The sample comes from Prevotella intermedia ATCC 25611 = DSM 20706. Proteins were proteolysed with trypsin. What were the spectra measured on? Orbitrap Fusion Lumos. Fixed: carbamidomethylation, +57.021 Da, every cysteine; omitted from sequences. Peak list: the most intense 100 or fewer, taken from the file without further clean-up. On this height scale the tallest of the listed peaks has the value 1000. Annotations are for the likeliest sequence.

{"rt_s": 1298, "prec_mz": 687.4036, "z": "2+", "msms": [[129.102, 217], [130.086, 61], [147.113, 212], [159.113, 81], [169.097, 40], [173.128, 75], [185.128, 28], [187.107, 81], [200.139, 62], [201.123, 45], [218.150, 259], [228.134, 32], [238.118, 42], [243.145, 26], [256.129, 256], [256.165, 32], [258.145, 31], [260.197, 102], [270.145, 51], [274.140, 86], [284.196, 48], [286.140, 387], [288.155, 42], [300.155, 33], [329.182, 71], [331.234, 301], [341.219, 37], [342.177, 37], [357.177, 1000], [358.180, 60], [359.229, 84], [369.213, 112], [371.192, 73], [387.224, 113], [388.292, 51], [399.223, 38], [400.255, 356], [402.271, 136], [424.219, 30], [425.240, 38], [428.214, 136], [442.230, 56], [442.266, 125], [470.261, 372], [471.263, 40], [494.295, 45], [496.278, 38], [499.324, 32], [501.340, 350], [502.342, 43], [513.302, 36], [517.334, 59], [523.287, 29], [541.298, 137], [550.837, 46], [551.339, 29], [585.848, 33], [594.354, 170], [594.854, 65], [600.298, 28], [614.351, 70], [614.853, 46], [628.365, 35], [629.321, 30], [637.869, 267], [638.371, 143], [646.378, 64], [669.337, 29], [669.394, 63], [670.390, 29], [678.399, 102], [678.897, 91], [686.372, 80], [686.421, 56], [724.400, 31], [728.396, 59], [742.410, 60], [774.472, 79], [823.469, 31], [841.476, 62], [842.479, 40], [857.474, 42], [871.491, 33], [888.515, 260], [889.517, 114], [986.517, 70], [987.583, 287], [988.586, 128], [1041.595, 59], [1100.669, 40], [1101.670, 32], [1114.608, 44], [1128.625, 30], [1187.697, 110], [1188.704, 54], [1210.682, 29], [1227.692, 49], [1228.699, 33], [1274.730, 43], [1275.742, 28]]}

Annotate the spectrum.
129.102 y1-H2O, 130.086 y1-NH3, 147.113 y1, 159.113 a2, 169.097 b2-H2O, 187.107 b2, 256.129 b3-H2O, 260.197 y2, 270.145 internal SSI-H2O, 274.140 b3, 288.155 internal SSI, 359.229 a4, 369.213 b4-H2O, 387.224 b4, 388.292 y3, 494.295 y8^2, 499.324 y4-H2O, 517.334 y4, 550.837 y9^2, 551.339 y9^2 13C, 594.354 y10^2, 594.854 y10^2 13C, 614.351 b11^2, 614.853 b11^2 13C, 628.365 y5-H2O, 637.869 y11^2, 638.371 y11^2 13C, 646.378 y5, 678.399 precursor-H2O^2, 678.897 precursor-H2O^2 13C, 774.472 y6, 857.474 b8, 871.491 y7-NH3, 888.515 y7, 889.517 y7 13C, 986.517 b9, 987.583 y8, 988.586 y8 13C, 1100.669 y9, 1101.670 y9 13C, 1114.608 b10, 1187.697 y10, 1188.704 y10 13C, 1227.692 b11, 1228.699 b11 13C, 1274.730 y11, 1275.742 y11 13C

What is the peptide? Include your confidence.
VSSIVNKEEKIK (confidence 0.99)

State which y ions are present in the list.
y1, y2, y3, y4, y5, y6, y7, y8, y9, y10 and y11.

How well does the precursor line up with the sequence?
theoretical_mz=687.4036; error=0.0 ppm.

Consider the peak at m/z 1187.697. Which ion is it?
You are looking at y10 at m/z 1187.697, which corresponds to the last 10 residues (SIVNKEEKIK), charge 1+.

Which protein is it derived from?
DUF4595 domain-containing protein (CTM50_11115, A0A2D3NDL1), residues 66 to 77.